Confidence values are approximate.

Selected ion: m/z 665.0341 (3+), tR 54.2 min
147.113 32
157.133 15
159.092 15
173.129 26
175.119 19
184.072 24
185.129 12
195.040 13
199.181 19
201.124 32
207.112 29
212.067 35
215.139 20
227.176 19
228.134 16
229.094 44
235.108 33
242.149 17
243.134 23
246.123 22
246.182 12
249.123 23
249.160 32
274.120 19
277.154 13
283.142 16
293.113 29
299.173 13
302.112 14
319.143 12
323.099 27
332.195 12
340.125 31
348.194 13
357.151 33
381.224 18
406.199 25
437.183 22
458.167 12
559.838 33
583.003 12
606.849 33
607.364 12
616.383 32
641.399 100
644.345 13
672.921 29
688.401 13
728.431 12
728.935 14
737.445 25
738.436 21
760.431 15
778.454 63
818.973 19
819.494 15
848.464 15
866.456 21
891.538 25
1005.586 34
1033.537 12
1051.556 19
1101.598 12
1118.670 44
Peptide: NNQYELILNIHPGQIVK
Estimated confidence: firm
PTMs: none
Elemental formula: C90H145N25O26
Calculated mass: 1992.0793 Da
Bond coverage: 12 of 16
Protein match: Inter-alpha-trypsin inhibitor heavy chain H4-like (PSYICH_LOCUS13579, A0A9P0D302)
Protein's organism: Psylliodes chrysocephalus
Residues the ladder does not order: P12-I15
Interpreted peaks:
y_1 147.11
int. LI-CO 199.18
b_2-NH3 212.07
int. EL-CO 215.14
int. LI 227.18
int. LN 228.13
b_2 229.09
int. QI 242.15
int. EL 243.13
y_2 246.18
int. PGQ 283.14
int. YE 293.11
int. GQI 299.17
b_3-NH3 340.13
b_3 357.15
y_7-NH3²⁺ 381.22
int. YEL 406.20
y_10²⁺ 559.84
y_11²⁺ 616.38
y_6 641.40
y_12²⁺ 672.92
y_13-H2O²⁺ 728.43
y_13-NH3²⁺ 728.94
y_13²⁺ 737.45
y_7 778.45
y_14²⁺ 818.97
y_8 891.54
y_9 1005.59
y_10 1118.67

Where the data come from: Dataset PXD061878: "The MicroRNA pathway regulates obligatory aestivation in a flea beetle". The origin of the sample is Psylliodes chrysocephalus. The peptides result from digestion with trypsin. Fragmentation by HCD; spectra measured on Q Exactive.